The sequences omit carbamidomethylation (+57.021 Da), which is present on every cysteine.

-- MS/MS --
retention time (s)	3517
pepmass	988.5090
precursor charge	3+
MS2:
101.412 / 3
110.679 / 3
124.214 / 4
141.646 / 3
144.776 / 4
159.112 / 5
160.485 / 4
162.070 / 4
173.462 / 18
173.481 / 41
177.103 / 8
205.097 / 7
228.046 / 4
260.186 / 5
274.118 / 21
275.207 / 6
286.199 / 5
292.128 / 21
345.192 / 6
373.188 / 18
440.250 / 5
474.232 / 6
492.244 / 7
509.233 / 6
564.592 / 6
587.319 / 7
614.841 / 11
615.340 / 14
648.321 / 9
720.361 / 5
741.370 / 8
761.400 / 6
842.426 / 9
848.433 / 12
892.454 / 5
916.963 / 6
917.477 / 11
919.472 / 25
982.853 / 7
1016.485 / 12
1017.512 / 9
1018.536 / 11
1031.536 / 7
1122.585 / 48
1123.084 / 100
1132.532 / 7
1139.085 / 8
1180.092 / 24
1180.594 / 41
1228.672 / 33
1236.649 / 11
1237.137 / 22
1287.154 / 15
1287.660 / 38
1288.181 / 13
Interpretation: GFSVTLDPNTVTTLSSDPLVASIEEDKK - 99%
Formula: C129H211N31O48
Monoisotopic mass: 2962.5023 Da
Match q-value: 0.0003
Source protein: Subtilisin cleaved region like protein (pbi2, B6JXE4)
Species: Schizosaccharomyces japonicus
Precursor neutral mass: 2962.505 Da
Residues whose order the peaks leave open: G1-F2, P8-V11, T12-D17, P18-L19, E24-D26
Annotated peaks: 177.103 (a2), 205.097 (b2), 274.118 (b3-H2O), 275.207 (y2), 292.128 (b3), 373.188 (b4-H2O), 474.232 (b5-H2O), 492.244 (b5), 587.319 (b6-H2O), 614.841 (y11 2+), 615.340 (y11 2+ 13C), 648.321 (y5), 720.361 (b7), 761.400 (y6), 848.433 (y7), 916.963 (y17 2+), 919.472 (y8), 1018.536 (y9), 1122.585 (y21 2+), 1123.084 (y21 2+ 13C), 1180.092 (y22 2+), 1180.594 (y22 2+ 13C), 1228.672 (y11), 1236.649 (y23 2+), 1287.154 (y24 2+), 1287.660 (y24 2+ 13C)

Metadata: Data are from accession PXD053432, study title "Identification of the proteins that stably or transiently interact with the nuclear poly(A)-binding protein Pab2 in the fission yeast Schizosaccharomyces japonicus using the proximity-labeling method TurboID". organism=Schizosaccharomyces japonicus. Recorded for this sample: material: vegetative cells; genotype: Pab2-TurboID fusion; treatment: bait: Pab2-TurboID proximity labeling; extract: streptavidin enrichment of biotinylated proteins. Cleaved with trypsin. Instrument used: Orbitrap Fusion. Fragmentation used: HCD.